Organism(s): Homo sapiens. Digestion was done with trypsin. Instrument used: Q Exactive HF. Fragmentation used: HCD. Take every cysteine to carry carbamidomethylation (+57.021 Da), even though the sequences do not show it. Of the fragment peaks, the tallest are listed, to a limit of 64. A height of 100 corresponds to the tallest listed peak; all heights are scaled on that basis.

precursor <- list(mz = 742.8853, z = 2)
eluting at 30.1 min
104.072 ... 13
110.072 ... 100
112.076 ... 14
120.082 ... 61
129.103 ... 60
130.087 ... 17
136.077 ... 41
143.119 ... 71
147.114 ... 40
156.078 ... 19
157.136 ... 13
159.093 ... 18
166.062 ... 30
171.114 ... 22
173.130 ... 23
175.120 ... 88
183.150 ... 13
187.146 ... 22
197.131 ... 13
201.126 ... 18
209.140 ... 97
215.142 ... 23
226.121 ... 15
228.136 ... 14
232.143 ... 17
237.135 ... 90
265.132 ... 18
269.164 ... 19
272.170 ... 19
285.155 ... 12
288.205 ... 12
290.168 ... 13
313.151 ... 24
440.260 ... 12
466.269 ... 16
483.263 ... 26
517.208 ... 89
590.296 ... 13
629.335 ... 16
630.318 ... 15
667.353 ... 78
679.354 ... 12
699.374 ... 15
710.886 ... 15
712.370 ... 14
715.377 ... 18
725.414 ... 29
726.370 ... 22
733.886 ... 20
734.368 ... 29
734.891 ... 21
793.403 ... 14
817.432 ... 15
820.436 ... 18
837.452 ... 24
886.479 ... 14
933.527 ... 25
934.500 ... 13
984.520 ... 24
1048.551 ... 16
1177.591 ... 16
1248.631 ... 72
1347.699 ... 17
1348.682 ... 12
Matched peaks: y1 +R = 175.120 | y7 = 820.436 | y8 +L = 933.527 | y9 +D = 1048.551 | y10 +E = 1177.591 | y11 +A = 1248.631 | y12 +V = 1347.699 | b2 +HV = 237.135 | y5-NH3 = 590.296 | a2 = 209.140 | prec-NH3(2+) = 734.368 | imm. H = 110.072 | imm. F = 120.082
Rank 1: HVAEDLGK[+27.9949]VFGER (confidence 85%); another sequence or form (confidence 15%)
Modified residues: formylation on K8
Molecular formula: C65H101N19O21
Precursor mass error: +9.5 ppm
Matched intensity: 36%
Bonds covered: 7 of 12
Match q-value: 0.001
Protein: Trifunctional enzyme subunit alpha, mitochondrial (HADHA, P40939)
Order not fixed by the main ion series: G7-E12